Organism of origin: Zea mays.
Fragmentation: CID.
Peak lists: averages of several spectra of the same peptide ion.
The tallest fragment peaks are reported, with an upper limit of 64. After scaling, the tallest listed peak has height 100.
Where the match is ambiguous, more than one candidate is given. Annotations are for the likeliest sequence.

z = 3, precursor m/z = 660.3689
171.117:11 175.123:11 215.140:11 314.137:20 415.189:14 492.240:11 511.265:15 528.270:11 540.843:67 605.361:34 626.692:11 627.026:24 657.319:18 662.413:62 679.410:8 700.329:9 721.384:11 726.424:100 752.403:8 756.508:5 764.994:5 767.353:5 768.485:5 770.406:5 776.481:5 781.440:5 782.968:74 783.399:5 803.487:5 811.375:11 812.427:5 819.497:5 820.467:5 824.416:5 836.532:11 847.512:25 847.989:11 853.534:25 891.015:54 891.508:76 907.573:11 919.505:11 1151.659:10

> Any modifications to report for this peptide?
No modification to report.

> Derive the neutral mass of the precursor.
Applying (m/z − 1.00728) × 3 yields 1978.085 Da.

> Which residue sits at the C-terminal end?
Arginine, symbol R.

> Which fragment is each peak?
y_13²⁺ 726.424, y_16²⁺+i 891.508, y_14²⁺ 782.968, y_10²⁺ 540.843, y_16²⁺ 891.015, y_11²⁺ 605.361, y_15²⁺ 847.512, y_7 853.534, y_17³⁺+i 627.026, int PSE 314.137, b_6 657.319, b_4 415.189, a_2 171.117, y_1 175.123, b_5 528.270, y_8-NH3 907.573, y_7-NH3 836.532, y_17³⁺ 626.692, b_7-H2O 752.403, y_6 756.508, b_7 770.406

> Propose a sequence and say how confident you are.
TPSELELEGVAPVVNLRR [0.99]